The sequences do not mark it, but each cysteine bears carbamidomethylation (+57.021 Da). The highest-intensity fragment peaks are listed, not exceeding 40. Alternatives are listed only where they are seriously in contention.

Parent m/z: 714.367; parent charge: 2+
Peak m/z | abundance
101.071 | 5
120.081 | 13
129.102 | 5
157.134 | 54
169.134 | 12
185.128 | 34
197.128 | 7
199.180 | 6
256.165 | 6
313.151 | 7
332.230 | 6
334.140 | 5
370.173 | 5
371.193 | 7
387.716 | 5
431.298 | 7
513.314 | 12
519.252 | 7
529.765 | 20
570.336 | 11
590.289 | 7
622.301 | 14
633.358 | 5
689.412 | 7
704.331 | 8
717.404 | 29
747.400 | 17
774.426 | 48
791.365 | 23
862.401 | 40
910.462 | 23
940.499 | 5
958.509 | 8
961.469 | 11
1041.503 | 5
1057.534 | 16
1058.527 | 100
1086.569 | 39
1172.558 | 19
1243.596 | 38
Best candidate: AIADFYNSDVGKK [high]
Molecular formula: C64H98N16O21
Calculated mass: 1426.7092 Da
Matched intensity: 39%
Backbone bonds with an ion: 8 of 12
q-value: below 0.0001
Stretches of unproven order: A1-I2, S8-D9, G11-K13
Marked peaks: 332.230 y3+ +GKK | 431.298 y4+ +V | 633.358 y6+ +SD | 747.400 y7+ +N | 910.462 y8+ +Y | 1057.534 y9+ +F | 1172.558 y10+ +D | 1243.596 y11+ +A | 622.301 y11++ | 185.128 b2+ +AI | 256.165 b3+ +A | 371.193 b4+ +D | 129.102 y1-H2O+ | 157.134 a2+ | 334.140 ADF internal | 120.081 imm(F)
Looks chimeric with: RVSAVGFGPSQPVASNASEAGR, charge 3, m/z 715.37; its peaks: 513.314 b5+ | 519.252 y5+ | 570.336 b6+ | 590.289 y6+ | 704.331 y7+ | 717.404 b7+ | 774.426 b8+ | 791.365 y8+ | 862.401 y9+ | 958.509 b10+ | 961.469 y10+ | 1058.527 y11+ | 1086.569 b11+

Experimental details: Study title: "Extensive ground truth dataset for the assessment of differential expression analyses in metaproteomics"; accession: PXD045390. A ground-truth metaproteomics dataset built to benchmark statistical methods for differential protein abundance. Six microbes were grown in biological quadruplicate under one or two conditions (temperature, light, medium, or closely related strains) and their peptides were mixed at defined ratios into three background matrices (mouse feces, sterile corn root, gnotobiotic mouse feces), giving 13 mixes of different complexity in quadruplicate; pure cultures were also measured. Proteins were digested with trypsin. Data were collected with HCD fragmentation on Orbitrap Exploris 480.